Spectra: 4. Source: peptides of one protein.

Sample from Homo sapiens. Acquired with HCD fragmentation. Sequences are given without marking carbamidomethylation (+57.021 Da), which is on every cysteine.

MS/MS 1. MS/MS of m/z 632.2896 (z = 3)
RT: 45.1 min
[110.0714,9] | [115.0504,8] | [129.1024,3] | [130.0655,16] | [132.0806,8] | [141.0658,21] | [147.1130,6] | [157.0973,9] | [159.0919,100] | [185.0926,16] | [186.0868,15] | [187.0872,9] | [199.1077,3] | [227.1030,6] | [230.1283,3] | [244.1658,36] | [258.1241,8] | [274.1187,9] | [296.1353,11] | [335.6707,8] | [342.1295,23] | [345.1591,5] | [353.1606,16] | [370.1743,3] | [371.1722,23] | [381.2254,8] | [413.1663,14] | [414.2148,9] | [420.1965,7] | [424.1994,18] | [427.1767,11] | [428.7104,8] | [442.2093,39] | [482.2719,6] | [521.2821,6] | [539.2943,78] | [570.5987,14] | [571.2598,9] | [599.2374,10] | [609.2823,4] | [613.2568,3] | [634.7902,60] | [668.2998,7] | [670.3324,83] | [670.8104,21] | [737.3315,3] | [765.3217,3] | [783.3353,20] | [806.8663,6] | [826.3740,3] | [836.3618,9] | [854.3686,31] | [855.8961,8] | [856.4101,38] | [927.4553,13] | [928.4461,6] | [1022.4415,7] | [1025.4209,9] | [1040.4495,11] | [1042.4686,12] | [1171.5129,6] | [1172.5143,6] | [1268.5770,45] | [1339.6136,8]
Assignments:
mz,ion
110.0714,imm. H
115.0504,b(2)
129.1024,y(1)-H2O
147.1130,y(1)
157.0973,int(PS-CO)
159.0919,imm. W
185.0926,int(PS)
186.0868,b(3)
199.1077,int(PE-CO)
227.1030,int(PE)
230.1283,int(WA-CO)
244.1658,y(2)
258.1241,int(WA)
274.1187,int(SW)
296.1353,int(GTH)
335.6707,y(6)²⁺
342.1295,int(PED)
353.1606,int(PSW-H2O)
370.1743,b(5)
371.1722,int(PSW)
381.2254,y(3)
413.1663,int(APED)
420.1965,y(7)-NH3²⁺
427.1767,int(MGTH)
428.7104,y(7)²⁺
442.2093,int(APSW)
482.2719,y(4)
521.2821,y(5)-H2O
539.2943,y(5)
570.5987,y(15)³⁺
609.2823,b(7)-H2O
634.7902,y(11)²⁺
668.2998,int(PSWAPE)
670.3324,y(6)
806.8663,y(14)²⁺
856.4101,y(7)
927.4553,y(8)
1042.4686,y(9)
1171.5129,y(10)
1172.5143,y(10) isotope
1268.5770,y(11)
1339.6136,y(12)
Potential peptides:
#1 GGAPSWAPEDAWMGTHPK (0.99)

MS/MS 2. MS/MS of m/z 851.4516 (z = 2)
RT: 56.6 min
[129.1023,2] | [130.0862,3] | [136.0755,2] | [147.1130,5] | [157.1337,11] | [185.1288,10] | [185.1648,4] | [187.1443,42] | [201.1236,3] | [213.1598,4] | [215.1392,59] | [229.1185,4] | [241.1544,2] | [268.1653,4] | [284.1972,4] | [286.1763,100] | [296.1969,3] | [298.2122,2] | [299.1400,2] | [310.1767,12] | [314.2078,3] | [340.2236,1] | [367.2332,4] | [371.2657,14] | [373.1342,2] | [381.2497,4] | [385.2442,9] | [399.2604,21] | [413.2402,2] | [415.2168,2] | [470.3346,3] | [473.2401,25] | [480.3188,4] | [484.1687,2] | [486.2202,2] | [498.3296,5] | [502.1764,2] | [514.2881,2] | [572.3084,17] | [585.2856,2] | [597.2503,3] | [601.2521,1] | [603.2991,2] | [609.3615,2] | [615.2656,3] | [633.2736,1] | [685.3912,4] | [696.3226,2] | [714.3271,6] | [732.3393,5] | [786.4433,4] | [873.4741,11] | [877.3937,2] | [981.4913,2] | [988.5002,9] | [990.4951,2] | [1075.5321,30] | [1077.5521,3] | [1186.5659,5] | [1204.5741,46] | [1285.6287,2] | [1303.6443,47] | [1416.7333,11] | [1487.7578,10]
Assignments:
mz,ion
129.1023,y(1)-H2O
130.0862,y(1)-NH3
136.0755,imm. Y
147.1130,y(1)
157.1337,int(LA-CO)
185.1288,int(LA)
185.1648,int(IV-CO)
187.1443,a(2)
201.1236,int(VE-CO)
213.1598,int(IV)
215.1392,b(2)
229.1185,int(VE)
268.1653,b(3)-H2O
284.1972,int(AIV)
286.1763,b(3)
296.1969,int(TIV-H2O)
298.2122,int(LAI)
310.1767,y(2)
314.2078,int(TIV)
371.2657,a(4)
381.2497,b(4)-H2O
399.2604,b(4)
413.2402,int(AIVE)
470.3346,a(5)
473.2401,y(3)
480.3188,b(5)-H2O
498.3296,b(5)
572.3084,y(4)
609.3615,b(6)-H2O
685.3912,y(5)
786.4433,y(6)
873.4741,y(7)
988.5002,y(8)
1075.5321,y(9)
1186.5659,y(10)-H2O
1204.5741,y(10)
1285.6287,y(11)-H2O
1303.6443,y(11)
1416.7333,y(12)
1487.7578,y(13)
Potential peptides:
#1 TLAIVESDSTIVYYK (0.99)

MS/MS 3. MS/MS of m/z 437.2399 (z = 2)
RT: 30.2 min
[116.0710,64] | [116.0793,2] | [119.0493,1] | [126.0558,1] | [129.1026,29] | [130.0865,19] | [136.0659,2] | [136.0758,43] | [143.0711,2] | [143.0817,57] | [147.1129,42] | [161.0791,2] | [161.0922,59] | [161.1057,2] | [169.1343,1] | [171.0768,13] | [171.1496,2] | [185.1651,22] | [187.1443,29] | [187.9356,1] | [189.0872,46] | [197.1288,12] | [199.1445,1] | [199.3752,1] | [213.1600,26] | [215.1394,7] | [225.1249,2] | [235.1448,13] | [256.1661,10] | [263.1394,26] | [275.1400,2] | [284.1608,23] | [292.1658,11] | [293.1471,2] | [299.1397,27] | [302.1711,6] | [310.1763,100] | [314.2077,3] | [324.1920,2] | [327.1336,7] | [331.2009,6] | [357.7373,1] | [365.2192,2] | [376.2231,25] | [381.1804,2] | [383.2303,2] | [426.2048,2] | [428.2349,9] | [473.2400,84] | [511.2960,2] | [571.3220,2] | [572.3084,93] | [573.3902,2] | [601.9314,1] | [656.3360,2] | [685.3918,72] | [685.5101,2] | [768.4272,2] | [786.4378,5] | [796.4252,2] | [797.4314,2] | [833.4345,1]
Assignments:
mz,ion
129.1026,y(1)-H2O
130.0865,y(1)-NH3
136.0758,imm. Y
147.1129,y(1)
161.0922,a(2)
171.0768,b(2)-H2O
185.1651,int(IV-CO)
187.1443,int(TI-CO)
189.0872,b(2)
197.1288,int(TI-H2O)
213.1600,int(IV)
215.1394,int(TI)
235.1448,int(VY-CO)
263.1394,int(VY)
284.1608,b(3)-H2O
292.1658,y(2)-H2O
293.1471,y(2)-NH3
299.1397,int(YY-CO)
302.1711,b(3)
310.1763,y(2)
314.2077,int(TIV)
327.1336,int(YY)
376.2231,int(IVY)
383.2303,b(4)-H2O
426.2048,int(VYY)
428.2349,p-H2O²⁺
473.2400,y(3)
572.3084,y(4)
685.3918,y(5)
768.4272,y(6)-H2O
786.4378,y(6)
Potential peptides:
#1 STIVYYK (0.99)

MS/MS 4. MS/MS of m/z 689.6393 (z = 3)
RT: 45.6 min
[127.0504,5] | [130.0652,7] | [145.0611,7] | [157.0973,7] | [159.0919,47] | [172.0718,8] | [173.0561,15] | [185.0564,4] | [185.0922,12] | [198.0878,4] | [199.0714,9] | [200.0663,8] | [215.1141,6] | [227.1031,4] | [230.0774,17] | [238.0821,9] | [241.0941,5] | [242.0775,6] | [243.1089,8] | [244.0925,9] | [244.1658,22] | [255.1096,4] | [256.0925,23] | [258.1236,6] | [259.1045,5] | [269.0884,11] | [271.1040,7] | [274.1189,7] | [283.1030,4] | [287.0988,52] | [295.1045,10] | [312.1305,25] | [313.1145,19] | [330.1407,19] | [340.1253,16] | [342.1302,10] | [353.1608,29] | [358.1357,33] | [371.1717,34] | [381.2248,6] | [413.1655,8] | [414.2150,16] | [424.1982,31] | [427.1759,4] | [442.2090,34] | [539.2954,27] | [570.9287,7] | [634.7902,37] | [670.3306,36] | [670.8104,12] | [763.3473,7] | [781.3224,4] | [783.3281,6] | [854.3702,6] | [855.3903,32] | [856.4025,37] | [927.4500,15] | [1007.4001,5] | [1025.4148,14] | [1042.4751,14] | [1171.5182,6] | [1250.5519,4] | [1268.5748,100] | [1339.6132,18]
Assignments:
mz,ion
145.0611,a(2)
157.0973,int(PS-CO)
159.0919,imm. W
172.0718,int(GGG)
173.0561,b(2)
185.0922,int(PS)
227.1031,int(PE)
230.0774,b(3)
243.1089,int(GGGA)
244.1658,y(2)
258.1236,int(WA)
259.1045,a(4)
269.0884,b(4)-H2O
274.1189,int(SW)
287.0988,b(4)
330.1407,a(5)
340.1253,b(5)-H2O
342.1302,int(PED)
353.1608,int(PSW-H2O)
358.1357,b(5)
371.1717,int(PSW)
381.2248,y(3)
413.1655,int(APED)
427.1759,int(MGTH)
442.2090,int(APSW)
539.2954,y(5)
634.7902,y(11)²⁺
670.3306,y(6)
763.3473,y(13)²⁺
781.3224,b(9)-H2O
855.3903,y(15)²⁺
927.4500,y(8)
1042.4751,y(9)
1171.5182,y(10)
1250.5519,y(11)-H2O
1268.5748,y(11)
1339.6132,y(12)
Potential peptides:
#1 DGGGAPSWAPEDAWMGTHPK (0.99)

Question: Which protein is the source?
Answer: tRNA-splicing endonuclease subunit Sen15 (TSEN15, Q8WW01).

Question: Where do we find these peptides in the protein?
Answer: DGGGAPSWAPEDAWMGTHPK (26-45), GGAPSWAPEDAWMGTHPK (28-45), TLAIVESDSTIVYYK (140-154), STIVYYK (148-154).

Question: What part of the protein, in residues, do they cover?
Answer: A total of 35 of 171 residues (20%).